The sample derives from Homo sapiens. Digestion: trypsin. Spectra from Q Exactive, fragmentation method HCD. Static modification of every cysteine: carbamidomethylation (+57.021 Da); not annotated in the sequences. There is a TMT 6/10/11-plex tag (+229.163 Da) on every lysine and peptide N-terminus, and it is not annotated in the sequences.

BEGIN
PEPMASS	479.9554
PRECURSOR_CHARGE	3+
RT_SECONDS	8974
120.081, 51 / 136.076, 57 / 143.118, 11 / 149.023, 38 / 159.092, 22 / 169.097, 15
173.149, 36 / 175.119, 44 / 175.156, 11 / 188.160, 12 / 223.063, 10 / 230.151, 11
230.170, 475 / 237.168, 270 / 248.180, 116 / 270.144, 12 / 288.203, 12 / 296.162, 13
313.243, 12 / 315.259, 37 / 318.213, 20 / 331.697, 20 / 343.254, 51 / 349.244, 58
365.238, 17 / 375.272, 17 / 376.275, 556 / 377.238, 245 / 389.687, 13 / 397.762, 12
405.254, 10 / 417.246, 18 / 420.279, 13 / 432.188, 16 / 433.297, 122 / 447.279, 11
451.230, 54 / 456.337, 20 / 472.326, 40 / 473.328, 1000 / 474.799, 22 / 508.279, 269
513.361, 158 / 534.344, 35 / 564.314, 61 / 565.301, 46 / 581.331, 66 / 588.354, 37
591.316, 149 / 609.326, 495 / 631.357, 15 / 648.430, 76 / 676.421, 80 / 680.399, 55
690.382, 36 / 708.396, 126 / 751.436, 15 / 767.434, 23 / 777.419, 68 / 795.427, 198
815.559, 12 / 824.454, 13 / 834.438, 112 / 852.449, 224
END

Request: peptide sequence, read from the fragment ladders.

Neutral mass 1436.844 Da (precursor m/z 479.9554, 3+).

The b ions, taken from the N-terminus, build up from a proton (1.007):
b1 377.238: +376.231 = F with the terminal +229.16
b2 508.279: +131.041 = M
b3 609.326: +101.047 = T
b4 708.396: +99.070 = V
b5 795.427: +87.031 = S
b6 852.449: +57.022 = G
Last b ion to MH+ minus water: 567.39 = an unresolved gap

From these steps alone: FMTVSG[gap 567.39].

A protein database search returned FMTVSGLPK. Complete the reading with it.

567.39 = LPK(+229.16) (calculated 567.395)
Whole peptide: calculated 1436.847 Da, measured 1436.844.

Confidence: 99%
Annotation: 376.275 = y1 | 473.328 = y2 | 237.168 = y2(2+) | 377.238 = b1 | 508.279 = b2 | 609.326 = b3 | 708.396 = b4 | 795.427 = b5 | 852.449 = b6 | 591.316 = b3-H2O | 690.382 = b4-H2O | 777.419 = b5-H2O | 834.438 = b6-H2O | 349.244 = a1 | 581.331 = a3 | 680.399 = a4 | 767.434 = a5 | 824.454 = a6 | 120.081 = imm(F) | 230.170 = tag ion